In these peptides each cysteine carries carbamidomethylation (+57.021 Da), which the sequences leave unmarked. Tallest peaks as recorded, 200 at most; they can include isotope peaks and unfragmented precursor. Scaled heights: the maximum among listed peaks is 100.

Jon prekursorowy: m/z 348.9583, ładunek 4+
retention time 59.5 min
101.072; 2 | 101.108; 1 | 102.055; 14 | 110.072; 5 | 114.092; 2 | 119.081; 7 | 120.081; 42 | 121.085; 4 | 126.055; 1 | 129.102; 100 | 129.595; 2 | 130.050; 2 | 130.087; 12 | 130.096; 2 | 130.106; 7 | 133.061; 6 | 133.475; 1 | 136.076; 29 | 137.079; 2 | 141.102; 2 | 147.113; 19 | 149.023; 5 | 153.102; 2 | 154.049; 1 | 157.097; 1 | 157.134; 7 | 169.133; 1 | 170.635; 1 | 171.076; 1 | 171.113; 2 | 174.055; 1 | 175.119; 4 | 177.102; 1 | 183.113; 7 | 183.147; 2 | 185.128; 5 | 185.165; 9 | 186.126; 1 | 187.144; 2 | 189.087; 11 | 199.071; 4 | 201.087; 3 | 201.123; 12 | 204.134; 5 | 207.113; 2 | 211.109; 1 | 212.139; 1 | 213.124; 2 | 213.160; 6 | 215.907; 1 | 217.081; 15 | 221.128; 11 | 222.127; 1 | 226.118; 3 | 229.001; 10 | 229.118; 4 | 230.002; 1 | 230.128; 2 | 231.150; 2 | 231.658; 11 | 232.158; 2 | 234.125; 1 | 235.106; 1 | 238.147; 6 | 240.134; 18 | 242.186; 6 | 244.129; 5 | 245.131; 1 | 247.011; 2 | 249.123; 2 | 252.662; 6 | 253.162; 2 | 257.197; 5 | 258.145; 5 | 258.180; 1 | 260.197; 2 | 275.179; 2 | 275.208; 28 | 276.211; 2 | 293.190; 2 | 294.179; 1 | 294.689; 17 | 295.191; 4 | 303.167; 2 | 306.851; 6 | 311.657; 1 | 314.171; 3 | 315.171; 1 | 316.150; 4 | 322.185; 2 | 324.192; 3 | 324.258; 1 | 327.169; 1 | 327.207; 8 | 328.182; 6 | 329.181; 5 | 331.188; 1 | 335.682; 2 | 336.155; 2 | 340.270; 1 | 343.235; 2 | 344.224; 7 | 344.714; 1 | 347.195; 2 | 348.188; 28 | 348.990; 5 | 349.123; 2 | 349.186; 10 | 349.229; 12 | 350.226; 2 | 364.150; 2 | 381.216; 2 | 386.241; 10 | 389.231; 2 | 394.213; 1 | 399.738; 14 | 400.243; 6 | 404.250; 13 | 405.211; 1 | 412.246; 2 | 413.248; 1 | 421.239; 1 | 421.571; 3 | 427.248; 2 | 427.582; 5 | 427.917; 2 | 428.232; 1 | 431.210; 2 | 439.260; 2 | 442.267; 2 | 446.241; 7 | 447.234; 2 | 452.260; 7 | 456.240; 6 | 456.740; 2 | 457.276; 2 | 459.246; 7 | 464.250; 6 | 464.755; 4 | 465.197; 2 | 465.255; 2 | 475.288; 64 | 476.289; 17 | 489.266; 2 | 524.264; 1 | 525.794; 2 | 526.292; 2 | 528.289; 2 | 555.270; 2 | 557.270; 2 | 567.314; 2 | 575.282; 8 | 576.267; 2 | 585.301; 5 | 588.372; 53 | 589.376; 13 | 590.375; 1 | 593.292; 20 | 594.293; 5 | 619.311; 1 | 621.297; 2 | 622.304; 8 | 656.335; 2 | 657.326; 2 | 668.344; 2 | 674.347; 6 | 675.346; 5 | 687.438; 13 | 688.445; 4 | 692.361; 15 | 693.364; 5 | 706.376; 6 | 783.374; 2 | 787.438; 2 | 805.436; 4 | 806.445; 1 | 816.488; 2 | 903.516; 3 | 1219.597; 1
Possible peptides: {"IKTFSEVLAEKK": 0.99}
Formula: C64H109N15O19
Monoisotopic mass: 1391.8024 Da
Intensity explained: 50%
Protein's organism: Homo sapiens
Residues whose order the peaks leave open: none
Interpreted peaks:
ion	m/z
imm K	101.11
imm E	102.06
imm F	120.08
imm F M+1	121.09
y1-H2O	129.10
y2-NH3²⁺	129.60
y1-NH3	130.09
y1	147.11
y4²⁺	238.15
b2	242.19
y2-H2O	257.20
y2-NH3	258.18
y2	275.21
y2 M+1	276.21
y5²⁺	294.69
y5²⁺ M+1	295.19
LAE internal	314.17
LAE internal M+1	315.17
SEV internal	316.15
AEK internal	329.18
TFS internal	336.16
b3	343.24
y6²⁺	344.22
FSE internal	364.15
y3-H2O	386.24
y7-H2O²⁺	399.74
y7-H2O²⁺ M+1	400.24
y3	404.25
y11³⁺	427.25
LAEK internal	442.27
y8²⁺	452.26
y4-H2O	457.28
KTFS internal	464.25
TFSE internal	465.20
KTFS internal M+1	465.26
y4	475.29
y4 M+1	476.29
y9²⁺	525.79
y9²⁺ M+1	526.29
y10-H2O²⁺	567.31
y5	588.37
y5 M+1	589.38
y5 M+2	590.38
y6	687.44
y6 M+1	688.45
b6	706.38
b7-H2O	787.44
y7	816.49
y8	903.52

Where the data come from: The biological source of the sample is Homo sapiens. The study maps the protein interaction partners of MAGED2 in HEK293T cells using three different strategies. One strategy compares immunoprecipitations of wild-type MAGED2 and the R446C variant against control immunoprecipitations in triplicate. Experimental condition: strain: HEK293T; material: cells. Proteins were proteolysed with trypsin. Frag. method: HCD.